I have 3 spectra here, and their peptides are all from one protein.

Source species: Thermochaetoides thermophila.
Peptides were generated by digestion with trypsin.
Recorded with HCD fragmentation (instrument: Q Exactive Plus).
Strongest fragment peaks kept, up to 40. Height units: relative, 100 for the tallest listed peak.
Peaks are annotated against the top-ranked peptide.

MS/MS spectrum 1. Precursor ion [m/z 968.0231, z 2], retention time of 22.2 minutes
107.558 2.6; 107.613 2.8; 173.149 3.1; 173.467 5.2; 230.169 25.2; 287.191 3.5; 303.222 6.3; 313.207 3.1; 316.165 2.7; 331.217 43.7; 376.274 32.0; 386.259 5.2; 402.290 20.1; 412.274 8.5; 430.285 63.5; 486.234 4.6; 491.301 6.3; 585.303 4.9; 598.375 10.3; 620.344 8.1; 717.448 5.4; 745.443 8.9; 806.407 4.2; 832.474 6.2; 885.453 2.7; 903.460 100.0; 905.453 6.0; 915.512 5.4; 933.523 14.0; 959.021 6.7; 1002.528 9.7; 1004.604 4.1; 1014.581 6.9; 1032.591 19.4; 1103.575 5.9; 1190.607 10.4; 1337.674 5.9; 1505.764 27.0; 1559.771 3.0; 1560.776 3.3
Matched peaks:
| m/z | ion |
|---|---|
| 376.274 | y1 |
| 491.301 | y2 |
| 620.344 | y3 |
| 806.407 | y5 |
| 903.460 | y6 |
| 1002.528 | y7 |
| 1103.575 | y8 |
| 1190.607 | y9 |
| 1337.674 | y10 |
| 1505.764 | y12 |
| 331.217 | b1 |
| 430.285 | b2 |
| 598.375 | b4 |
| 745.443 | b5 |
| 832.474 | b6 |
| 933.523 | b7 |
| 1032.591 | b8 |
| 1559.771 | b13 |
| 885.453 | y6-H2O |
| 412.274 | b2-H2O |
| 915.512 | b7-H2O |
| 1014.581 | b8-H2O |
| 303.222 | a1 |
| 402.290 | a2 |
| 717.448 | a5 |
| 959.021 | p-H2O++ |
| 316.165 | int PAF |
| 230.169 | tag ion |
| 1560.776 | b13 isotope |
Call: (tmt)-TVPAFSTVPGEEDK(tmt) - near certain

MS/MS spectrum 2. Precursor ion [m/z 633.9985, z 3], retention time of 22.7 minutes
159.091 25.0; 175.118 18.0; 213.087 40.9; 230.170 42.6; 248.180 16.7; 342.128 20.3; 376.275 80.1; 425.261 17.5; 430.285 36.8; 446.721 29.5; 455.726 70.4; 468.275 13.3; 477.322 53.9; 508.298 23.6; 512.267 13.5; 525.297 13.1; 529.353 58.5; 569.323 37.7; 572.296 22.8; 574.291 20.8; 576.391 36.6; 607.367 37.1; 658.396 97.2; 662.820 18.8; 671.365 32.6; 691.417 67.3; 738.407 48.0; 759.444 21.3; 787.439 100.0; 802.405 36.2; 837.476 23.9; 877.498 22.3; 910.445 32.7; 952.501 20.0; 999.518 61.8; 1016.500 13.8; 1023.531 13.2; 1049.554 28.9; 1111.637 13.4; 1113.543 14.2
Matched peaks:
| m/z | ion |
|---|---|
| 175.118 | y1 |
| 425.261 | y3 |
| 572.296 | y4 |
| 671.365 | y5 |
| 802.405 | y6 |
| 1016.500 | y8 |
| 1113.543 | y9 |
| 430.285 | b2 |
| 529.353 | b3 |
| 658.396 | b4 |
| 787.439 | b5 |
| 999.518 | b7 |
| 508.298 | y4-CH4SO |
| 607.367 | y5-CH4SO |
| 738.407 | y6-CH4SO |
| 837.476 | y7-CH4SO |
| 952.501 | y8-CH4SO |
| 1049.554 | y9-CH4SO |
| 759.444 | a5 |
| 342.128 | int EPD |
| 230.170 | tag ion |
Call: (tmt)-SIVEEPDVMVM(ox)HLR - near certain
Likely co-fragmented peptide: (tmt)-THTPEDLWDVTK(tmt) (3+), giving y1 376.275, b2 468.275, y2 477.322, b3 569.323, y3 576.391, y4 691.417, y5 877.498, b6 910.445, b7 1023.531

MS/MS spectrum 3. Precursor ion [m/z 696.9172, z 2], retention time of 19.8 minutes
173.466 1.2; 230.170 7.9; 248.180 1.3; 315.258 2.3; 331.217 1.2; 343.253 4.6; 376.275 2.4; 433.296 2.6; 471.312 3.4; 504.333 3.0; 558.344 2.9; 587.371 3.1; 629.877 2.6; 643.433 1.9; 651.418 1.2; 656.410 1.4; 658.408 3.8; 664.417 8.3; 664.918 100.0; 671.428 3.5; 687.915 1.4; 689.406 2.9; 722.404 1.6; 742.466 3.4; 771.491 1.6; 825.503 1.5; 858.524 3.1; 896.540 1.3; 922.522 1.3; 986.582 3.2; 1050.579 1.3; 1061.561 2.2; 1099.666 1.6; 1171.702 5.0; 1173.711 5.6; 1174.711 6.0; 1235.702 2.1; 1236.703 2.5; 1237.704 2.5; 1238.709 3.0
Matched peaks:
| m/z | ion |
|---|---|
| 376.275 | y1 |
| 433.296 | y2 |
| 504.333 | y3 |
| 722.404 | y5 |
| 922.522 | y7 |
| 1050.579 | y8 |
| 343.253 | b1 |
| 471.312 | b2 |
| 558.344 | b3 |
| 671.428 | b4 |
| 742.466 | b5 |
| 587.371 | y4-CH4SO |
| 658.408 | y5-CH4SO |
| 771.491 | y6-CH4SO |
| 858.524 | y7-CH4SO |
| 986.582 | y8-CH4SO |
| 825.503 | b6-CH4SO |
| 896.540 | b7-CH4SO |
| 315.258 | a1 |
| 643.433 | a4 |
| 664.918 | p-CH4SO++ |
| 687.915 | p-H2O++ |
| 230.170 | tag ion |
Call: (tmt)-LQSLAM(ox)AGK(tmt) - near certain

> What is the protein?
Dihydrolipoamide acetyltransferase component of pyruvate dehydrogenase complex (CTHT_0009610, G0S0D3, Chaetomium thermophilum).

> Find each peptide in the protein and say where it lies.
LQSLAMAGK (403-411), TVPAFSTVPGEEDK (454-467), SIVEEPDVMVMHLR (499-512).

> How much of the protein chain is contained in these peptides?
Coverage by residue: 37 of 512 (7%).